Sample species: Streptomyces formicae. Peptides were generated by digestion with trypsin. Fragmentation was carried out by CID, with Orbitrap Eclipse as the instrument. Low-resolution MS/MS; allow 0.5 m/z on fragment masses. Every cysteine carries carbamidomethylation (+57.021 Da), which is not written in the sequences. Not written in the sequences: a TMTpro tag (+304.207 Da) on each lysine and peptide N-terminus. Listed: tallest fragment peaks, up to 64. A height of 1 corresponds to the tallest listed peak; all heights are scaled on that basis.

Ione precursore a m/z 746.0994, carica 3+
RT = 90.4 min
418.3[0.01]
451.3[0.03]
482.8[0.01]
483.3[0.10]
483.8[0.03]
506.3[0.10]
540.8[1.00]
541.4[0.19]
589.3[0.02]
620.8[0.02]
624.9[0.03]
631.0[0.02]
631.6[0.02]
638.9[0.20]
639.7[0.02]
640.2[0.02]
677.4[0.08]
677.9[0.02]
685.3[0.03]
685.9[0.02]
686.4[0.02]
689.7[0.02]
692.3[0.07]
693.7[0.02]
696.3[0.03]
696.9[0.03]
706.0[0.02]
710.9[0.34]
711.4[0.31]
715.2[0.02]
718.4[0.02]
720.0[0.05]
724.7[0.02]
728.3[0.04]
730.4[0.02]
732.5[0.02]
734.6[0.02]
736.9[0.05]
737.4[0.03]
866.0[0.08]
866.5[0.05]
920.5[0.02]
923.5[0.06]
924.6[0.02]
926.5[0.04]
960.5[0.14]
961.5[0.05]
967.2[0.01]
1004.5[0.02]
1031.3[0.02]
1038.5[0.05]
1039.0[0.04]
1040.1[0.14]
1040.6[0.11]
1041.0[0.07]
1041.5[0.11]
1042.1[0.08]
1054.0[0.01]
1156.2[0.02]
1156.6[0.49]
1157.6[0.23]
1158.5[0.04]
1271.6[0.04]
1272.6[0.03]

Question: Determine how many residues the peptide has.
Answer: Length: 14 residues.

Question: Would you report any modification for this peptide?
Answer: No.

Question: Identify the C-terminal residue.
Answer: R = arginine.

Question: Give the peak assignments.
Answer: 506.3 is y4 | 734.6 is y6 | 960.5 is y8 | 1156.6 is y10 | 1271.6 is y11 | 483.3 is b3^2 | 540.8 is b4^2 | 638.9 is b6^2 | 866.0 is b10^2 | 961.5 is y8 M+1 | 1157.6 is y10 M+1 | 1272.6 is y11 M+1

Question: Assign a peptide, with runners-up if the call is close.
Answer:
- LKDDPVPELDFLAR | 99%